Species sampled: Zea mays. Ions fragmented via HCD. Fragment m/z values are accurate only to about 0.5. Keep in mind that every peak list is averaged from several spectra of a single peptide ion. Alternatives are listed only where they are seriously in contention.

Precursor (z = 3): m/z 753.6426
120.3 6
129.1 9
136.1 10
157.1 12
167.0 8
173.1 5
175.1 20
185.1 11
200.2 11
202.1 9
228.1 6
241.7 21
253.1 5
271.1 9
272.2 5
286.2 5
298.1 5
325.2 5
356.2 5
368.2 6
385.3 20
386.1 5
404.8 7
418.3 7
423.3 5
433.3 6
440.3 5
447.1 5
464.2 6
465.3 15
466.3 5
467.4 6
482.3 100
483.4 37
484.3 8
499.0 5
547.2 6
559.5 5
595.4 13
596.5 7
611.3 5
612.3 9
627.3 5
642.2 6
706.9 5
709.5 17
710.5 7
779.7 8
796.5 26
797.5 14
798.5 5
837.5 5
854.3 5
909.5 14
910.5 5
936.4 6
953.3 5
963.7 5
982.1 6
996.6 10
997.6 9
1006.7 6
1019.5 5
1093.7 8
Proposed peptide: NSS(ph)FGS(ph)TS(ph)SAPSLSNLPPIR (prob. 20%); NSS(ph)FGS(ph)T(ph)SSAPSLSNLPPIR (prob. 10%); NSSFGS(ph)TS(ph)S(ph)APSLSNLPPIR (prob. 10%); NSSFGS(ph)T(ph)S(ph)SAPSLSNLPPIR (prob. 10%)
Marked peaks for the first candidate: 482.3: y4, 483.4: y4 13C, 796.5: y7, 241.7: y4++, 175.1: y1, 385.3: y3, 709.5: y6, 465.3: y4-NH3, 797.5: y7 13C, 909.5: y8, 595.4: y5, 157.1: y1-H2O, 185.1: b2-NH3 or b3++, 996.6: y9, 202.1: b2, 271.1: b3-H3PO4, 1093.7: y10, 710.5: y6 13C, 596.5: y5 13C, 418.3: b4-H3PO4, 547.2: y10++, 642.2: b6-H3PO4, 368.2: y3-NH3, 910.5: y8 13C, 466.3: y4-NH3 13C, 386.1: y3 13C